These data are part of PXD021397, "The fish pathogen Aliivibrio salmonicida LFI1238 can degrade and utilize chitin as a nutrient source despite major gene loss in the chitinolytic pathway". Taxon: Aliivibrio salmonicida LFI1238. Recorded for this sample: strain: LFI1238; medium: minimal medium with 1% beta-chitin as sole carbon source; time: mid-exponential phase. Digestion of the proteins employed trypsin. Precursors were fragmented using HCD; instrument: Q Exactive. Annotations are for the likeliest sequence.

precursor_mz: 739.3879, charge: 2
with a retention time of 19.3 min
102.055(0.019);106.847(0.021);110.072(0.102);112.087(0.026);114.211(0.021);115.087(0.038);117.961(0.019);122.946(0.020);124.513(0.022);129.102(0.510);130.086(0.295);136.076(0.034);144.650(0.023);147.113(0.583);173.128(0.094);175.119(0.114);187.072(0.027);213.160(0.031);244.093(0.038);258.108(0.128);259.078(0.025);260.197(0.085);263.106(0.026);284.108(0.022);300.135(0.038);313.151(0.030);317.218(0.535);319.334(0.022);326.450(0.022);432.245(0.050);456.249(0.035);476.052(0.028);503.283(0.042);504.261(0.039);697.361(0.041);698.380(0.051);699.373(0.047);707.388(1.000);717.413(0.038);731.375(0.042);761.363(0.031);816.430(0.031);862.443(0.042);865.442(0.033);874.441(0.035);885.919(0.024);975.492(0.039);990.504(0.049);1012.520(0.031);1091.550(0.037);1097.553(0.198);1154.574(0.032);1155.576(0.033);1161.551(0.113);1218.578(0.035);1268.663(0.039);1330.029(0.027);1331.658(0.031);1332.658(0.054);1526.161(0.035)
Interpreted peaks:
y1 147.113
y2 260.197
y3 317.218
y4 432.245
y5 503.283
y7 717.413
b4 504.261
b6 761.363
b7 874.441
b8 975.492
b10 1161.551
b11 1218.578
b12 1331.658
y1-H2O 129.102
y1-NH3 130.086
b6-CH4SO 697.361
b10-CH4SO 1097.553
b11-CH4SO 1154.574
precursor-CH4SO++ 707.388
internal ADG 244.093
imm. E 102.055
imm. R-NH3 112.087
b11-CH4SO iso1 1155.576
Peptide: RM(ox)TVQELTADGLK [0.99]
Formula: C61H108N18O22S
Calculated monoisotopic mass: 1476.7606 Da
Precursor error: +0.4 ppm
Bond coverage: 8 of 12
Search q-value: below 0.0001
Taxon: Aliivibrio salmonicida
Probable co-eluting peptide: AADMTGADIEAMKR (2+, m/z 740.35): y1 175.119, b3 258.108, y7 862.443, y9 990.504, y10 1091.550